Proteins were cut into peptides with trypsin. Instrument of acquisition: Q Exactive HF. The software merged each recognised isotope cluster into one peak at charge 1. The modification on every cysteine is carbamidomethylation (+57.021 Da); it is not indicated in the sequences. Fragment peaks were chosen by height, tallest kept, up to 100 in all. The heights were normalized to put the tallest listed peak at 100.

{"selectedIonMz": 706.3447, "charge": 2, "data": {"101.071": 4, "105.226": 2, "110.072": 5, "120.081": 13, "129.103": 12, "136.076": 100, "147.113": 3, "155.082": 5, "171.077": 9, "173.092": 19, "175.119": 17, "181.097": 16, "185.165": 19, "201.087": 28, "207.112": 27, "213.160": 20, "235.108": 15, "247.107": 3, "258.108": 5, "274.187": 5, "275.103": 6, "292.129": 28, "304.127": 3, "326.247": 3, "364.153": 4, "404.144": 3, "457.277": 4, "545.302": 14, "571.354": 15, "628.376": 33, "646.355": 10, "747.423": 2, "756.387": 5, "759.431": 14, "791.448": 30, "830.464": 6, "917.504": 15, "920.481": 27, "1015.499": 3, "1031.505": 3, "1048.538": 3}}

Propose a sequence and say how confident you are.
AEYQEYGPSIVR
ID confidence: confident, 99%

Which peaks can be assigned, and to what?
175.119 -> y1; 274.187 -> y2; 571.354 -> y5; 628.376 -> y6; 791.448 -> y7; 920.481 -> y8; 1048.538 -> y9; 201.087 -> b2; 364.153 -> b3; 457.277 -> y4-NH3; 1031.505 -> y9-NH3; 173.092 -> a2; 155.082 -> GP internal; 185.165 -> IV-CO internal; 213.160 -> IV internal; 258.108 -> QE internal; 292.129 -> YQ internal; 101.071 -> imm Q; 136.076 -> imm Y